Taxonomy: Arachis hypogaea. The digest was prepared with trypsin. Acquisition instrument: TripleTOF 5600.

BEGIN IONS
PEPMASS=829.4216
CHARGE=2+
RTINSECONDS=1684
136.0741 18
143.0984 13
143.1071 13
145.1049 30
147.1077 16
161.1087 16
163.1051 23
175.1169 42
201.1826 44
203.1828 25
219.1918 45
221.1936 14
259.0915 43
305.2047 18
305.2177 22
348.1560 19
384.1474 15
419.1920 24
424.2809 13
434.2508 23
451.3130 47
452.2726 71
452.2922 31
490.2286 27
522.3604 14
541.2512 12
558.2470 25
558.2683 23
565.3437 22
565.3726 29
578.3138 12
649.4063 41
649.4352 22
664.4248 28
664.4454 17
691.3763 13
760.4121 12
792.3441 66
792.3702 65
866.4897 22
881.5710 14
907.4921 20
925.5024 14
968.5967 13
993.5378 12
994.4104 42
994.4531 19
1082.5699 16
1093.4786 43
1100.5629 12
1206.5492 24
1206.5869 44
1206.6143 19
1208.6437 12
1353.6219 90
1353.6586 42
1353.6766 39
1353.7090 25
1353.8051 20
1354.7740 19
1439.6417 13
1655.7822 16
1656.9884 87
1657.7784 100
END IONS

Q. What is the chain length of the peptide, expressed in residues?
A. 12 residues in total.

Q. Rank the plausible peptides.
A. (+304.21)-FLVSDSFPGNDR
Probability correct: 0.99

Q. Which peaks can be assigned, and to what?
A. 175.1169 = y1, 558.2683 = y5, 792.3702 = y7, 994.4104 = y9, 1093.4786 = y10, 1206.5869 = y11, 452.2726 = b1, 565.3726 = b2, 664.4248 = b3, 866.4897 = b5, 1082.5699 = b7-H2O, 424.2809 = a1, 384.1474 = int. PGND

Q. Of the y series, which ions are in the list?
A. y1, y5, y7, y9, y10 and y11.